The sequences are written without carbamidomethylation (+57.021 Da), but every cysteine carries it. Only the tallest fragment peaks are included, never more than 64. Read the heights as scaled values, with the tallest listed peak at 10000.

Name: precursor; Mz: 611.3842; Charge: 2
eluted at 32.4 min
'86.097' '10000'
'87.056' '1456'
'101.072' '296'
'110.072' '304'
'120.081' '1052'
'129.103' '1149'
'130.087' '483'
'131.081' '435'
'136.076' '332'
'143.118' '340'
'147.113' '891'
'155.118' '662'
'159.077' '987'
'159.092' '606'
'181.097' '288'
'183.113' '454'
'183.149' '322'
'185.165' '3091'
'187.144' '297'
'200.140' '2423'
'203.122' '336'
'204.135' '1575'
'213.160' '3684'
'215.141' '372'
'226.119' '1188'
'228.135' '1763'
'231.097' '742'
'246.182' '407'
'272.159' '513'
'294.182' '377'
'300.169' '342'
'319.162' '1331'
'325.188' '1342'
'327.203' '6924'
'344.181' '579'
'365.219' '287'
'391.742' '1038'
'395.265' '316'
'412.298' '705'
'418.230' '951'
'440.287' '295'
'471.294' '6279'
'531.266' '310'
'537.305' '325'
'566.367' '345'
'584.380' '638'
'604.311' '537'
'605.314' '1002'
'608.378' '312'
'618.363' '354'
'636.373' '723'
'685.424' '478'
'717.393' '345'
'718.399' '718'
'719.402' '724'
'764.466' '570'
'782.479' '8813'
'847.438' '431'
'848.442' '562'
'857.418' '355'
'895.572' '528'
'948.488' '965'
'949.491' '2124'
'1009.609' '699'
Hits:
- VLNIPTLPQVK: confident
Modified residues: none | Calculated mass: 1220.7493 Da | Mass error: +3.8 ppm | Matched intensity: 71% | Cleavages seen: 8 of 10 | Specificity: one end was not made by the enzyme
Fragment annotation: L/I immonium at 86.10, N immonium at 87.06, Q immonium at 101.07, y1-H2O at 129.10, y1-NH3 at 130.09, y1 at 147.11, a2 at 185.17, internal TL-CO at 187.14, internal LN-CO at 200.14, b2 at 213.16, internal TL at 215.14, internal PQ at 226.12, internal LN at 228.14, y2 at 246.18, internal NIP at 325.19, b3 at 327.20, y7++ at 391.74, b4 at 440.29, y4 at 471.29, internal PTLPQ at 537.31, y5 at 584.38, internal PTLPQV at 636.37, y6 at 685.42, y7-H2O at 764.47, y7 at 782.48, y8 at 895.57, y9 at 1009.61

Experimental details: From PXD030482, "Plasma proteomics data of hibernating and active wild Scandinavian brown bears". Origin (species): Ursus arctos arctos. Plasma proteomics of wild subadult Scandinavian brown bears sampled during hibernation (winter) and in the active state (summer). Paired winter and summer samples from the same bears allow identification of proteins linked to hibernation physiology. Experimental condition: material: blood plasma (EDTA); extract: 50K MWCO filter permeate. The protease here was trypsin. Instrument and fragmentation method: Q Exactive HF, HCD.